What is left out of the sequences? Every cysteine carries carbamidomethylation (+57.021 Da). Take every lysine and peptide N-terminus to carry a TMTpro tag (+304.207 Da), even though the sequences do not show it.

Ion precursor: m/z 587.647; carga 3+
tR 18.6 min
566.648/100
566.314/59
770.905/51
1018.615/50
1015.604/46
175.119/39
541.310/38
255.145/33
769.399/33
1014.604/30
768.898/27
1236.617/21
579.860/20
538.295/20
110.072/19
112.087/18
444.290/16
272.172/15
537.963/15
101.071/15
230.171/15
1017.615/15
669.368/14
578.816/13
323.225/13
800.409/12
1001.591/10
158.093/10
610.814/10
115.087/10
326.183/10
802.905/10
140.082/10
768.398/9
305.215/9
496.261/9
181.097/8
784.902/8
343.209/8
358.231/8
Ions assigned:
- y1 +R, 175.119
- y2 +P, 272.172
- y3 +A, 343.209
- y5 +PT, 541.310
- y6 +Q, 669.368
- y7 +M, 800.409
- b7^2, 610.814
- y1-17, 158.093
- y2-17, 255.145
- y3-17, 326.183
- y11-64, 1236.617
- b11-18^2, 784.902
- precursor-64^3, 566.314
- imm Q, 101.071
- imm R-17, 112.087
- whole tag, 305.215
- precursor-64^3 M+1, 566.648
What it could be:
- RPM(ox)QQMQPTAPR (prob. 90%)
- RPMQQM(ox)QPTAPR (prob. 5%)
These differ only in where the modification sits.
Chemical formula: C67[13C]7H126N22[15N]2O21S2
Explained intensity: 48%
Cleavages seen: 6 of 11
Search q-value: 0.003
Protein match: RNA-binding protein 33 (RBM33, Q96EV2)
Residues: 693-704
Taxon: Homo sapiens
Measured neutral mass: 1759.919 Da

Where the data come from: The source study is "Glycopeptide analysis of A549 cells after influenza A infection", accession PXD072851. Experimental condition: organism: Homo sapiens; influenza A virus; strain: A549; material: cells; fraction: F13. Digestion: trypsin. Which fragmentation method? HCD.